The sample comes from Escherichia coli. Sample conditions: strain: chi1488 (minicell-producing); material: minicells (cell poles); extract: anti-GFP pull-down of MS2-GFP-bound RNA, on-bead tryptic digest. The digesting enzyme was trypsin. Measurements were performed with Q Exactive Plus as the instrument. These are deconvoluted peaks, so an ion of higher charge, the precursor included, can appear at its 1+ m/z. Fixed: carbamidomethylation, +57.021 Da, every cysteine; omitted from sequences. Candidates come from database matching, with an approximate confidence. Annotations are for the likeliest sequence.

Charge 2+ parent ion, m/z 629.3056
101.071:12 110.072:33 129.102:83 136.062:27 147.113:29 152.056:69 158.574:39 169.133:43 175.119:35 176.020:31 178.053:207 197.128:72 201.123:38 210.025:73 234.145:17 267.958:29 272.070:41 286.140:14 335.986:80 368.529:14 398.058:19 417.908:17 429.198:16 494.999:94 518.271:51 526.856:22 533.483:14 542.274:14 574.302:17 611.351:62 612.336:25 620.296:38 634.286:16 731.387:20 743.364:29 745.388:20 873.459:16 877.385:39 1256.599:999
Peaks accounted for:
- y1-H2O, 129.102
- y4, 518.271
- b2, 272.070
- parent-H2O++, 620.296
- imm. H, 110.072
- y1, 147.113
- y2, 234.145
- y7, 873.459
- imm. Q, 101.071
Possible peptides:
  [-17.0265]-QCIQQVHFSK, very likely, 90%
Modified residues: cyclisation to pyroglutamate on the N-terminus; Formula: C55H84N16O16S; Theoretical neutral mass: 1256.5972 Da; Matched intensity: 13%; Cleavages seen: 5 of 9; From protein: Uncharacterized HTH-type transcriptional regulator YciT (yciT, P76034); Location: 153-162; Protein's organism: Escherichia coli; Measured neutral mass: 1256.597 Da